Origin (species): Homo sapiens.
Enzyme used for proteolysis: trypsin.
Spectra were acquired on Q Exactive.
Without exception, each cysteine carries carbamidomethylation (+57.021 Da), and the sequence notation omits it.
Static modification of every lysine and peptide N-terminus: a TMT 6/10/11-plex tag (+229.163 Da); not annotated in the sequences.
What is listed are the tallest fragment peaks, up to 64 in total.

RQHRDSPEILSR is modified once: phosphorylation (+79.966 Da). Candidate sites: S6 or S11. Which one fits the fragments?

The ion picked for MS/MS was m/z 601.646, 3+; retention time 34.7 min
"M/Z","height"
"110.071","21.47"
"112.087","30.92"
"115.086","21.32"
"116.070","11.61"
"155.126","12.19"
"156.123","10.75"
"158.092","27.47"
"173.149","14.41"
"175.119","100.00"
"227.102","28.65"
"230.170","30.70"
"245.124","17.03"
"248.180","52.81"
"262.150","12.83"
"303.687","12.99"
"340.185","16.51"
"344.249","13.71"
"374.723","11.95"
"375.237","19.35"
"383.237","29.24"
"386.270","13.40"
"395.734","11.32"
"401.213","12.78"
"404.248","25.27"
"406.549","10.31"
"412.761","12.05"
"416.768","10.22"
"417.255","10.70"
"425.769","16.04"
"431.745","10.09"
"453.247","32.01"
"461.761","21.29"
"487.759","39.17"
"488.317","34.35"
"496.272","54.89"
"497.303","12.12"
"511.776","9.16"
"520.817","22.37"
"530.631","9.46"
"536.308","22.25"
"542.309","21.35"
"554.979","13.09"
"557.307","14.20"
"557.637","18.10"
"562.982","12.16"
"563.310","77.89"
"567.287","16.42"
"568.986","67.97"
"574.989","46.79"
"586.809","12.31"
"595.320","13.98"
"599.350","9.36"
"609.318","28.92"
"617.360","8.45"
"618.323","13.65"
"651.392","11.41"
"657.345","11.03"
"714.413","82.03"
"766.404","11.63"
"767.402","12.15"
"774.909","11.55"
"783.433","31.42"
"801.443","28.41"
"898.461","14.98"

RQHRDS[+79.9663]PEILSR, modified at S6. Compatible with y3 at 375.237, y4 at 488.317 and y6 at 714.413: S6. Not compatible: S11.

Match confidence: secure, 99%
Fragment ions: 175.119 y1, 714.413 y6, 568.986 precursor-H3PO4+++, 496.272 b6-H3PO4++, 488.317 y4, 453.247 b5-NH3++, 783.433 y7-H3PO4, 112.087 imm. R-NH3, 230.170 intact tag, 609.318 b8-H3PO4++, 227.102 internal-PE, 158.092 y1-NH3, 404.248 b4++, 110.071 imm. H, 461.761 b5++, 375.237 y3, 245.124 y2-NH3, 340.185 internal-PEI, 898.461 y8-H3PO4, 386.270 b1, 262.150 y2, 497.303 b2-NH3, 651.392 b3, 395.734 b4-NH3++, 599.350 y5-H2O, 617.360 y5